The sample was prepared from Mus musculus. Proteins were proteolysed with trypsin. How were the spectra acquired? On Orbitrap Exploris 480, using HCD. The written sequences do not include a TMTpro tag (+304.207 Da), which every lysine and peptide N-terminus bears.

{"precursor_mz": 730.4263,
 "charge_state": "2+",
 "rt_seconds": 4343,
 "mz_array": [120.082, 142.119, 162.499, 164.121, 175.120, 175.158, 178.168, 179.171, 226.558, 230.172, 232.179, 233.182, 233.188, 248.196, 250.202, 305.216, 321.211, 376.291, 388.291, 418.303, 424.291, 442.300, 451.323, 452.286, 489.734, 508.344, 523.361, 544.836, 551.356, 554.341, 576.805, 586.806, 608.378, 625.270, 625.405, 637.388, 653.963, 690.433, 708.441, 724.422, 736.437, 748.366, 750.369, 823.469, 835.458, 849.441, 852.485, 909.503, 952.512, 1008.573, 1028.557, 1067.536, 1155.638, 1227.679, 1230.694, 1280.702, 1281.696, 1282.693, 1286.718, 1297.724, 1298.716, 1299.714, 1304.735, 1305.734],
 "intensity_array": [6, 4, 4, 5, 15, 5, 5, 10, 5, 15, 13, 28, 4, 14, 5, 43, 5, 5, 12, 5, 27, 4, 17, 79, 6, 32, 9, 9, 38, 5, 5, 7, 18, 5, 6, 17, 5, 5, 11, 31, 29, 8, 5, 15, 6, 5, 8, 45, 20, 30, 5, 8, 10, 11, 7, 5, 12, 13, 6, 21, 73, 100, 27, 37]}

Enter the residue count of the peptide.
Its length is 8 residues.

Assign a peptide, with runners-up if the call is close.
{"FVGQSEGK": 0.99}

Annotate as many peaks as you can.
451.32: y1, 508.34: y2, 637.39: y3, 724.42: y4, 852.49: y5, 909.50: y6, 1008.57: y7, 452.29: b1, 551.36: b2, 608.38: b3, 736.44: b4, 823.47: b5, 952.51: b6, 835.46: y5-NH3, 424.29: a1, 523.36: a2, 708.44: a4, 120.08: imm F, 305.22: whole tag

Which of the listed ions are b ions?
b1, b2, b3, b4, b5 and b6.

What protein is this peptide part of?
SAFB-like transcription modulator (Sltm, Q8CH25), residues 793 to 800.